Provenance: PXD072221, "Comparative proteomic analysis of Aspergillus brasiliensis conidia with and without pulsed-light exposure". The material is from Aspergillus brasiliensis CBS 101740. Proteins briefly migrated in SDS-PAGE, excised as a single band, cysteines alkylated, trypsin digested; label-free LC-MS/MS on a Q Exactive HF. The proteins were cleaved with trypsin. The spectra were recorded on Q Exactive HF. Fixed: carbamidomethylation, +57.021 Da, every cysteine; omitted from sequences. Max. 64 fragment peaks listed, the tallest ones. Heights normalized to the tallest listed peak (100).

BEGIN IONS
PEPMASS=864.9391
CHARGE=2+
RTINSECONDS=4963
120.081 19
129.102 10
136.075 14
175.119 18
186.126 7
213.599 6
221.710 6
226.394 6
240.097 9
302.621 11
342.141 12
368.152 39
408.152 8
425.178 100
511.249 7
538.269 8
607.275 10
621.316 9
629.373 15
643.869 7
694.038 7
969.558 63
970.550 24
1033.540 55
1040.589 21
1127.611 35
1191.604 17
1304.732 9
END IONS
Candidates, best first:
  (pyro)-QQQGLSAPTTLM(ox)WLR - 99%
Elemental formula: C76H121N21O23S
Calculated monoisotopic mass: 1727.8665 Da
Error: -1.6 ppm
Explained intensity: 59%
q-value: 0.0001
Protein: Nephrocystin 3-like N-terminal domain-containing protein (ASPBRDRAFT_162737, A0A1L9U5M6)
Protein's organism: Aspergillus brasiliensis
Order taken from the database: Q1-Q2, S6-A7, P8-L11, M12-L14
Peak annotations: y1 (175.119); b2 (240.097); b3 (368.152); b4-17 (408.152); b4 (425.178); b5 (538.269); b6-18 (607.275); y4 (621.316); y8 (1033.540); y9-64 (1040.589); y10-64 (1127.611); y10 (1191.604)